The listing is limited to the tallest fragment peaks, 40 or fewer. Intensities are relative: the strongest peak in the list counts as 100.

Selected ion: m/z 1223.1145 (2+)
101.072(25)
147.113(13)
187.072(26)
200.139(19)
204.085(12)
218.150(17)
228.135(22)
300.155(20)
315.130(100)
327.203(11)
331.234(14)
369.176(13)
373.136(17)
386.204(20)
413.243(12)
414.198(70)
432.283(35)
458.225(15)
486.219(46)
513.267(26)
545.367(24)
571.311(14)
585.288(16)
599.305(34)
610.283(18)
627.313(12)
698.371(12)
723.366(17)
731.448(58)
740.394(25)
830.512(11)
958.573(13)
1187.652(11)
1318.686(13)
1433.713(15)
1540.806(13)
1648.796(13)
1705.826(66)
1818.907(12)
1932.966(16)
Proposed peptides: {"GEQVVNIGSQDMNDQVWLTLAK": "99%"}
Formula: C105H169N29O36S
Share of listed intensity explained: 76%
Backbone bonds with an ion: 18 of 21
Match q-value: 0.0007
Neutral mass: 2444.214 Da
Ions assigned: 101.07 = imm Q, 147.11 = y1, 187.07 = b2, 200.14 = y2-H2O, 218.15 = y2, 228.14 = int. QV, 315.13 = b3, 327.20 = int. QVV, 331.23 = y3, 386.20 = a4, 414.20 = b4, 432.28 = y4, 513.27 = b5, 545.37 = y5, 610.28 = b6-NH3, 627.31 = b6, 723.37 = b7-NH3, 731.45 = y6, 740.39 = b7, 830.51 = y7, 958.57 = y8, 1187.65 = y10, 1318.69 = y11, 1433.71 = y12, 1648.80 = y14, 1705.83 = y15, 1818.91 = y16, 1932.97 = y17

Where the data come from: The peptides result from digestion with trypsin. Data acquired on Q Exactive.